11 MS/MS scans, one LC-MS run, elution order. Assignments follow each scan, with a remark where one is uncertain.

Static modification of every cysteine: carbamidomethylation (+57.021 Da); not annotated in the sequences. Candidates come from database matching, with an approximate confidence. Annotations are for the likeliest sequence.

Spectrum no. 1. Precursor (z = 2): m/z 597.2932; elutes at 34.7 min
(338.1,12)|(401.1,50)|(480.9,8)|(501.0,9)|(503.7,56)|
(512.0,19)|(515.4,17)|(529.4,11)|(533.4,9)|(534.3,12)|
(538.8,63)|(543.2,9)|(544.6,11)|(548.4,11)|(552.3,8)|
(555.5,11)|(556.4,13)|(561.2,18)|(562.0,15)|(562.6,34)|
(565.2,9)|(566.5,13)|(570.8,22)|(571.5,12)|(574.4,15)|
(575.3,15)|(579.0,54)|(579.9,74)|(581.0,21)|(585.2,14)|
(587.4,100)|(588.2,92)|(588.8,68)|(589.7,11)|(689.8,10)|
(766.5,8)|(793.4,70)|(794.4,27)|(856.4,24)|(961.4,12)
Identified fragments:
- 338.1: b3
- 401.1: y4
- 534.3: b5
- 538.8: b11^2
- 793.4: b8
- 794.4: b8+i
- 856.4: y9
- 961.4: b10
Candidates, best first:
1) HTVPVDGSPADV (0.90)
Mods: none
Monoisotopic mass: 1192.5724 Da
Mass error: -0.5 ppm
Backbone bonds with an ion: 5 of 11

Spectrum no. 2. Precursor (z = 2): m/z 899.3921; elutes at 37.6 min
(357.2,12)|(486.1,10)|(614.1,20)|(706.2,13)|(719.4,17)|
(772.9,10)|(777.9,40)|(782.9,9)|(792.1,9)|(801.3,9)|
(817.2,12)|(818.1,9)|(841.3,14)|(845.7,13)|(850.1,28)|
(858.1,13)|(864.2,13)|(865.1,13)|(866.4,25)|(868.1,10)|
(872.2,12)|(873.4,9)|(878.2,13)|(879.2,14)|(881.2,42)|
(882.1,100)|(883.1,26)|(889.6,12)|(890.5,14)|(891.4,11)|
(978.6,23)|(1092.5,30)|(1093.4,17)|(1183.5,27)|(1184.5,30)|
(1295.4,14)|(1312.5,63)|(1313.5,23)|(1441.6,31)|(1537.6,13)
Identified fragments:
- 357.2: b3
- 486.1: b4
- 706.2: b6
- 719.4: y6
- 777.9: y14^2
- 890.5: precursor-H2O^2
- 891.4: y8
- 978.6: y9
- 1092.5: y10
- 1093.4: y10+i
- 1295.4: b12
- 1312.5: y12
- 1313.5: y12+i
- 1441.6: y13
- 1537.6: b14
Candidates, best first:
1) NELEGYNSGDSEEINK (0.99)
Mods: none
Monoisotopic mass: 1796.7701 Da
Mass error: -0.2 ppm
Backbone bonds with an ion: 9 of 15

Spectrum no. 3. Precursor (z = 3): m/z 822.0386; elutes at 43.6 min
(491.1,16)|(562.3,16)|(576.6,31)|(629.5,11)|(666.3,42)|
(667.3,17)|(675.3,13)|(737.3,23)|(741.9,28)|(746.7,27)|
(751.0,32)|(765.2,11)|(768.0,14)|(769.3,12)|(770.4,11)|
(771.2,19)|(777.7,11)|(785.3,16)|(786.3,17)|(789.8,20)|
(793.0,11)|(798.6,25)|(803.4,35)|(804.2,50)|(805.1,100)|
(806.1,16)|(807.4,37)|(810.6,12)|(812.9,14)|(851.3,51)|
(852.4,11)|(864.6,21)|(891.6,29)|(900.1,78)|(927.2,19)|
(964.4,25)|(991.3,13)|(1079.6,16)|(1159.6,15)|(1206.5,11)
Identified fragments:
- 666.3: y5
- 667.3: y5+i
- 737.3: y6
- 741.9: b15-H2O^2
- 751.0: b15^2
- 798.6: b16-H2O^2
- 805.1: y14^2
- 807.4: b16^2
- 851.3: y7
- 852.4: y7+i
- 864.6: b17^2
- 900.1: b18^2
- 964.4: y8
- 1079.6: b21^2
- 1159.6: b22^2 or b12
- 1206.5: y10
Candidates, best first:
1) LSDSAGHSTESSVNQINAPFDCK (0.90)
Mods: only the fixed ones
Monoisotopic mass: 2463.0972 Da
Mass error: -1.3 ppm
Backbone bonds with an ion: 7 of 22

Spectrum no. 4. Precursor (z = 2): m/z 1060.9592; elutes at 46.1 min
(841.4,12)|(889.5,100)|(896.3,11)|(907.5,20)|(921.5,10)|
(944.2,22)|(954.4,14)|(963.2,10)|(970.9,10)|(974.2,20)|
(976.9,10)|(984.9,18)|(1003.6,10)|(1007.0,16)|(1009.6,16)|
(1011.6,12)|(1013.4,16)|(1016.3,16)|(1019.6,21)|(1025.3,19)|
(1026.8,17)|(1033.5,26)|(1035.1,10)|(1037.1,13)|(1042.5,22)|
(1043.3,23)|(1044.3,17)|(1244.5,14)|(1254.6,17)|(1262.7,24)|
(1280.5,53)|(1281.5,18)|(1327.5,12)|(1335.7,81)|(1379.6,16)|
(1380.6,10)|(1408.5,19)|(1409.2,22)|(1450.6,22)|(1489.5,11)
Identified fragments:
- 841.4: b8
- 921.5: y8
- 944.2: y17^2
- 1280.5: y11
- 1281.5: y11+i
- 1379.6: y12
- 1380.6: y12+i
- 1450.6: y13
Candidates, best first:
1) YAYSGEAVDDEEESQSLTK (0.90)
Mods: none
Monoisotopic mass: 2119.9070 Da
Mass error: -1.5 ppm
Backbone bonds with an ion: 5 of 18

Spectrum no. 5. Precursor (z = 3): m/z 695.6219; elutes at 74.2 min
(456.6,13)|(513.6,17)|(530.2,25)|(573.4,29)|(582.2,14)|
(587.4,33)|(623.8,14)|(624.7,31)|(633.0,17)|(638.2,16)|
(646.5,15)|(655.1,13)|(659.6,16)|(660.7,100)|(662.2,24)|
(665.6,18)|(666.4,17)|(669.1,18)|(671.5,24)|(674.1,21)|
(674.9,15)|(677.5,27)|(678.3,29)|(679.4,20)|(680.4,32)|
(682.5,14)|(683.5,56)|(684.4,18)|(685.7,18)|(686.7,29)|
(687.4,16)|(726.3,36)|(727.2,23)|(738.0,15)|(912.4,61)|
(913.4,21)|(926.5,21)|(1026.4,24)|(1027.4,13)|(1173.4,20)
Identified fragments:
- 456.6: y7^2
- 530.2: y8^2
- 587.4: b10^2
- 671.5: b11-H2O^2
- 680.4: b11^2
- 726.3: y6
- 738.0: b12^2
- 912.4: y7
- 913.4: y7+i
- 926.5: b15^2
- 1026.4: b9
- 1027.4: b9+i
- 1173.4: b10
Candidates, best first:
1) FDLHGPDDEFWDDFDSK (0.90)
Mods: none
Monoisotopic mass: 2083.8436 Da
Mass error: +0.1 ppm
Backbone bonds with an ion: 5 of 16

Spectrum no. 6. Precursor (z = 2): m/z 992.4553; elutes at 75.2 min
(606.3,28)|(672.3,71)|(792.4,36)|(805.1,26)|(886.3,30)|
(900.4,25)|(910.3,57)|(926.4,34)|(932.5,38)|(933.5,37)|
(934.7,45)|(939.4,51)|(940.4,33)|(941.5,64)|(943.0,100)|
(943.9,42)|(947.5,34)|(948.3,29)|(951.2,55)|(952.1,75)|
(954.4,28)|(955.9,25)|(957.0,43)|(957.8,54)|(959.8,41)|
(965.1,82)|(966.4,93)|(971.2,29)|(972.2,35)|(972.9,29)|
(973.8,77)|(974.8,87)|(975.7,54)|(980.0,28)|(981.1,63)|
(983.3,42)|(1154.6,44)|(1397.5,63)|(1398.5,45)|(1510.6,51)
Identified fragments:
- 606.3: y5
- 792.4: y6
- 805.1: y13^2
- 900.4: b9-NH3
- 939.4: y7
- 940.4: y7+i
- 983.3: precursor-H2O^2
- 1154.6: y9
- 1397.5: y11
- 1398.5: y11+i
- 1510.6: y12
Candidates, best first:
1) ESASVIDQSQFWTDWGK (0.90)
Mods: none
Monoisotopic mass: 1982.9010 Da
Mass error: -2.5 ppm
Backbone bonds with an ion: 7 of 16

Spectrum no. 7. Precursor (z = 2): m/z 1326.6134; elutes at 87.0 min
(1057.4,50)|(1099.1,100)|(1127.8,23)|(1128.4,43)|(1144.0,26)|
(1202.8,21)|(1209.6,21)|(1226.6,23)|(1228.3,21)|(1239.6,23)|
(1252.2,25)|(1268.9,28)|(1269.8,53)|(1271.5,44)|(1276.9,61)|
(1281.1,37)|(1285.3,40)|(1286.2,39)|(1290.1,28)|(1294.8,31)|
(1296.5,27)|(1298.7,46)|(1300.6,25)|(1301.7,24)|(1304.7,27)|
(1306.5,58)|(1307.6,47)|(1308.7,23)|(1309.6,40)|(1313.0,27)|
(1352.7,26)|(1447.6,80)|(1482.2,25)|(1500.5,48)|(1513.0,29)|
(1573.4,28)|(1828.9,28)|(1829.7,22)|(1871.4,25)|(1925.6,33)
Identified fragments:
- 1057.4: y10
- 1099.1: y21^2
- 1128.4: y11
- 1300.6: y13
- 1301.7: y13+i
- 1352.7: b12
- 1447.6: y14
- 1828.9: y17
- 1829.7: y17+i
Candidates, best first:
1) VNLEPDGVFSFFATAGTDGNSYESK (0.90)
Mods: none
Monoisotopic mass: 2651.2027 Da
Mass error: +3.6 ppm
Backbone bonds with an ion: 6 of 24

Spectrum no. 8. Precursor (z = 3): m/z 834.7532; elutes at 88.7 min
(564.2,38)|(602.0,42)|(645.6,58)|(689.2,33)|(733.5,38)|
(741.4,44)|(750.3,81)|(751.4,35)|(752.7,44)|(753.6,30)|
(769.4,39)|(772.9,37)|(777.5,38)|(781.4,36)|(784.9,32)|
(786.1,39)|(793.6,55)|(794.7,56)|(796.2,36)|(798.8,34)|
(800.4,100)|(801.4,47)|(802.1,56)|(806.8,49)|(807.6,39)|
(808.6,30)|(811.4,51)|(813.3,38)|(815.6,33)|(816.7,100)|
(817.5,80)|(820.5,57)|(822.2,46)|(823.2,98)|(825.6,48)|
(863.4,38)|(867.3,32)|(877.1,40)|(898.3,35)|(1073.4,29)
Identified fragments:
- 564.2: y5
- 645.6: y11^2
- 750.3: y6
- 751.4: y6+i
- 820.5: b15^2
- 863.4: y7
- 877.1: b16^2
Candidates, best first:
1) DLLSNLNSNLESPEIIWNSSTR (0.90)
Mods: none
Monoisotopic mass: 2501.2398 Da
Mass error: -0.8 ppm
Backbone bonds with an ion: 4 of 21

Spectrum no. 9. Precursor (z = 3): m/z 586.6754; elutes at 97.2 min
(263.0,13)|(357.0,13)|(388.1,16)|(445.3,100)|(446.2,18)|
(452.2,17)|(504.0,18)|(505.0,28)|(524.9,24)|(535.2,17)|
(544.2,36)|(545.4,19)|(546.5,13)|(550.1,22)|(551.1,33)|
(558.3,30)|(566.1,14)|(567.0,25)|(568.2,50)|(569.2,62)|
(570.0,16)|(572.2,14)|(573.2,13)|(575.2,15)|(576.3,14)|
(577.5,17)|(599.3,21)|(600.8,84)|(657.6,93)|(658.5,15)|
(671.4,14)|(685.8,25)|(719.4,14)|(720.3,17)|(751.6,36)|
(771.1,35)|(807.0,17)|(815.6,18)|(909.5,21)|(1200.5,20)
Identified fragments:
- 388.1: y4
- 445.3: y5
- 446.2: y5+i
- 535.2: b11-H2O^2
- 544.2: b11^2
- 558.3: y6
- 599.3: b7
- 600.8: b12^2
- 657.6: b13^2
- 671.4: y7
- 685.8: b14^2
- 751.6: y15^2
- 771.1: b16^2
- 815.6: y16^2
- 1200.5: b12
Candidates, best first:
1) GAQGLTAIEVFLLGAVAK (0.65)
2) GAQGLTALEVFLLGAVAK (0.25)

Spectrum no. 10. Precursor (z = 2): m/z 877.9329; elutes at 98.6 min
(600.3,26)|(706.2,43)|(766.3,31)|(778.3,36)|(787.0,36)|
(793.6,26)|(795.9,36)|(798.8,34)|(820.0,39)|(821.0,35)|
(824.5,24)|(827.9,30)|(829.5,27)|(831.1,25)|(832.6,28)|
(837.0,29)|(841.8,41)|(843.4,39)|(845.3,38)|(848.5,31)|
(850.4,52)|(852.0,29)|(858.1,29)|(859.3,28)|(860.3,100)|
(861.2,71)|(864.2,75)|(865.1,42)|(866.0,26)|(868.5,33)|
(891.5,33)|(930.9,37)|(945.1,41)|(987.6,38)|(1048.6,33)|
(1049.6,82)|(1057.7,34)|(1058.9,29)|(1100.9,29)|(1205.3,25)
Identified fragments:
- 706.2: b6
- 778.3: y6
- 864.2: b8
- 865.1: b8+i
- 891.5: y7
- 1049.6: y9
- 1205.3: b11
Candidates, best first:
1) FSDDQISAILDEVFR (0.90)
Mods: none
Monoisotopic mass: 1753.8523 Da
Mass error: -0.6 ppm
Backbone bonds with an ion: 4 of 14

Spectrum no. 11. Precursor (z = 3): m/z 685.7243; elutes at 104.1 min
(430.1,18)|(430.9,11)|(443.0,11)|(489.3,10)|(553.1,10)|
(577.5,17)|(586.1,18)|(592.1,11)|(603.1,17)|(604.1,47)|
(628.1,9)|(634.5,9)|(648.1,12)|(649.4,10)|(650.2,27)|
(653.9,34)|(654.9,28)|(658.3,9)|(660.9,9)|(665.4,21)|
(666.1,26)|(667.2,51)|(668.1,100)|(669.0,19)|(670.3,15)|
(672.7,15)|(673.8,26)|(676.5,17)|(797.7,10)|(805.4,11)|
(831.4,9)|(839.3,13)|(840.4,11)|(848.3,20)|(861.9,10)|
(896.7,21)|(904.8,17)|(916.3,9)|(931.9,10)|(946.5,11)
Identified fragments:
- 489.3: y4
- 604.1: b11-H2O^2
- 670.3: b12^2
- 831.4: y7
- 848.3: y15^2 or b15^2
Candidates, best first:
1) VFLSPVLQLLNDLNQSVR (0.90)
Mods: none
Monoisotopic mass: 2054.1524 Da
Mass error: -0.7 ppm
Backbone bonds with an ion: 3 of 17

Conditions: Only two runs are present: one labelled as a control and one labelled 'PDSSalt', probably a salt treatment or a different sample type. The proteins had been digested by trypsin. Peptide fragmentation: CID. The fragment scans are low resolution (about ±0.5 m/z).